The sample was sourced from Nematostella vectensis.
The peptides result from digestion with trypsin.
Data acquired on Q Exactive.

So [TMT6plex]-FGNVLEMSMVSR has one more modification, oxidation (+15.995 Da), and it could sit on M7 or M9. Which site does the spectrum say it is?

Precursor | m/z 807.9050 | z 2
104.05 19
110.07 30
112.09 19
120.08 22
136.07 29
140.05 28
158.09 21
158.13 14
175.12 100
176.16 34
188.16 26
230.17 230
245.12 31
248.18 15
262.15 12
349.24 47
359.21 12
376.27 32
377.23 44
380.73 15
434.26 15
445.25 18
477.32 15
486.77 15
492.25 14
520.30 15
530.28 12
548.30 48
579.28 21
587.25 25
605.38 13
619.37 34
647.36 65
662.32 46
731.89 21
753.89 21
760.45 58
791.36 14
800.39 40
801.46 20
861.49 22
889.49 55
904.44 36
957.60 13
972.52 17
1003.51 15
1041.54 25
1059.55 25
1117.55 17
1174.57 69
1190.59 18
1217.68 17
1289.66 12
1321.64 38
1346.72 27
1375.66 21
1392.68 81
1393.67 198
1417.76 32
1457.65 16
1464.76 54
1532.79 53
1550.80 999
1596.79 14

The site of modification is M7; the peptide is [TMT6plex]-FGNVLEM[Oxidation]SMVSR. M7 fits y4 at 492.25 and y5 at 579.28; the alternative, M9, fails to.

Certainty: 99%
Annotation: 175.12: y1 | 262.15: y2 | 492.25: y4 | 579.28: y5 | 377.23: b1 | 434.26: b2 | 548.30: b3 | 647.36: b4 | 760.45: b5 | 889.49: b6 | 158.09: y1-NH3 | 245.12: y2-NH3 | 662.32: y6-CH4SO | 791.36: y7-CH4SO | 904.44: y8-CH4SO | 1003.51: y9-CH4SO | 1117.55: y10-CH4SO | 1174.57: y11-CH4SO | 530.28: b3-H2O | 972.52: b7-CH4SO | 1059.55: b8-CH4SO | 1190.59: b9-CH4SO | 1289.66: b10-CH4SO | 349.24: a1 | 520.30: a3 | 619.37: a4 | 861.49: a6 | 104.05: imm M | 112.09: imm R-NH3 | 120.08: imm F | 230.17: whole tag